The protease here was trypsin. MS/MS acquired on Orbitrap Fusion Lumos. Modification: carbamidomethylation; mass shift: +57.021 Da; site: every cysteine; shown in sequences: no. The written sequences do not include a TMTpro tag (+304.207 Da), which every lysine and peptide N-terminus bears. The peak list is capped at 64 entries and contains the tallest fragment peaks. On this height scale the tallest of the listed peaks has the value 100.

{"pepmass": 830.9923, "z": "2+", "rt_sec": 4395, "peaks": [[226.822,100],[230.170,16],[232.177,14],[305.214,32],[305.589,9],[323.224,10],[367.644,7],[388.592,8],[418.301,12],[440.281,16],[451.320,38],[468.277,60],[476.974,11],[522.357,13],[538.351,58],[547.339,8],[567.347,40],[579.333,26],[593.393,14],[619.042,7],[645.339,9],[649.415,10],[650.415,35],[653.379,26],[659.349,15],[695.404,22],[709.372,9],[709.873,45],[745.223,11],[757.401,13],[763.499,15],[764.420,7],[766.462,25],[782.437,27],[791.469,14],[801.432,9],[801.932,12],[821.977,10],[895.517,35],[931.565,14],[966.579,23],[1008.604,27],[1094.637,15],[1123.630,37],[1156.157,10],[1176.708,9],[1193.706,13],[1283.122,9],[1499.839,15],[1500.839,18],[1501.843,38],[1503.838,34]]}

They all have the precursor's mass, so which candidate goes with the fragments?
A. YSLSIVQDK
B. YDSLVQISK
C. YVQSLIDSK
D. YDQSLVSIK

C, peptide YVQSLIDSK. Ion types: b and y; matched: 3 for A, 5 for B, 15 for C and 3 for D.

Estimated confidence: 0.99
Peaks accounted for:
451.320  y1
538.351  y2
653.379  y3
766.462  y4
440.281  y5++
966.579  y6
1094.637  y7
1193.706  y8
468.277  b1
567.347  b2
695.404  b3
782.437  b4
895.517  b5
1008.604  b6
1123.630  b7
764.420  b4-H2O
305.214  intact tag
Likely also present: LRGSVNPECTLAQLGAAK, 3+, precursor 831.81. Ions: y2 522.357, y3 593.393, y4 650.415, y5 763.499, b6 931.565